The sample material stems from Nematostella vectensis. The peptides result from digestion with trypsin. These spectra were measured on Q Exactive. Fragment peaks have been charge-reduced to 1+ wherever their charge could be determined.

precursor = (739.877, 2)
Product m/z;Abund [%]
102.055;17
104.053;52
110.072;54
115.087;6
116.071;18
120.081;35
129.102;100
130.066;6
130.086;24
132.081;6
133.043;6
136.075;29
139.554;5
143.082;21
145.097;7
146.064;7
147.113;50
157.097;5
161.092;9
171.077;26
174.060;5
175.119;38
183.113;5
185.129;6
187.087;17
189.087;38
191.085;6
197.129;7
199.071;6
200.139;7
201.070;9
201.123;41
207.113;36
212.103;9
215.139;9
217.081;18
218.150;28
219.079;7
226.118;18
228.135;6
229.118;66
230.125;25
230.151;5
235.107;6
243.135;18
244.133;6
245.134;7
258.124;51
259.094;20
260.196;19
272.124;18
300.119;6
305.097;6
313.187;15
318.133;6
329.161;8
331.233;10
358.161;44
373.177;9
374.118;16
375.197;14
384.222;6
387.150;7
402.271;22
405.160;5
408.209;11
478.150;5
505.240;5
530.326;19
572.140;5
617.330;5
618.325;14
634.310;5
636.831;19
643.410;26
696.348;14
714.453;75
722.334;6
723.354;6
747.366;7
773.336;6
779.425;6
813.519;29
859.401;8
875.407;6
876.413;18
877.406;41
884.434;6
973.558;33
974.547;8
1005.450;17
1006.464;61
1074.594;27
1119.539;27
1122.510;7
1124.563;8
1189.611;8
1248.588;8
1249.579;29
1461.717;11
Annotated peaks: y1+ +K = 147.113 | y2+ +A = 218.150 | y3+ +L = 331.233 | y4+ +A = 402.271 | y5+ +Q = 530.326 | y6+ +L = 643.410 | y7+ +A = 714.453 | y8+ +V = 813.519 | y9+ +C[Carbamidomethyl] = 973.558 | y10+ +T = 1074.594 | y11+ +D = 1189.611 | b2+ +ST = 189.087 | b4+ +TD = 405.160 | y1-H2O+ = 129.102 | y1-NH3+ = 130.086 | y2-H2O+ = 200.139 | y2-NH3+ = 201.123 | y12-H2O++ = 636.831 | b2-H2O+ = 171.077 | b3-H2O+ = 272.124 | b4-H2O+ = 387.150 | a2+ = 161.092 | internal-ALQ = 313.187 | internal-ALQA = 384.222 | Imm-C(cam) = 133.043
Top candidate: STTDTC[Carbamidomethyl]VALQALAK
Assignment confidence: 99%
PTMs: carbamidomethylation on C6; Elemental formula: C61H107N17O23S; Matched intensity: 36%; Protein match: Complement component C3 (NvC3-1, B9X080); Position in protein: 1282-1295; Residues the ladder does not order: S1-T2